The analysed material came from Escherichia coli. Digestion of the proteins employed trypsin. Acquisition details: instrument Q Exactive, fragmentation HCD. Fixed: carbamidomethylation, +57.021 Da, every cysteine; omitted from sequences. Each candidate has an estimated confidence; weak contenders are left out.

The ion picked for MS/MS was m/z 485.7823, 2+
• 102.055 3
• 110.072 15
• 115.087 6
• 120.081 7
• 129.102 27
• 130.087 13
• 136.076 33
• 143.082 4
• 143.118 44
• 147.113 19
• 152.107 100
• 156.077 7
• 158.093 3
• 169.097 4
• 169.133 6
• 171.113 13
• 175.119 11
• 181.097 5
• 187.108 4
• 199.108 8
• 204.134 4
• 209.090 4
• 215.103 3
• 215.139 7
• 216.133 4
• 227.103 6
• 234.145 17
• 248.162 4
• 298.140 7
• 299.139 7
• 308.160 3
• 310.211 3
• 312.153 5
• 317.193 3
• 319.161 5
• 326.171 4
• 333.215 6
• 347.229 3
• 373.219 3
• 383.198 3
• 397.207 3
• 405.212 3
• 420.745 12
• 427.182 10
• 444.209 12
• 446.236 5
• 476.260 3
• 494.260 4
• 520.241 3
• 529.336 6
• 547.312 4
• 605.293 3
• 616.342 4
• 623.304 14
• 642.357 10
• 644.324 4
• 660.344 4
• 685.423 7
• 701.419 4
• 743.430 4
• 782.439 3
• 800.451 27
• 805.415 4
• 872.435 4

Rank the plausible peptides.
{"AVDGVK(cr)SVK": 0.95}

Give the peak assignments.
129.10 y1-H2O | 130.09 y1-NH3 | 143.12 a2 | 147.11 y1 | 171.11 b2 | 333.22 y3 | 529.34 y4 | 685.42 y6 | 782.44 y7-H2O | 800.45 y7

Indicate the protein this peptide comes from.
Osmotically-inducible protein Y (osmY, P0AFH8), residues 187 to 195.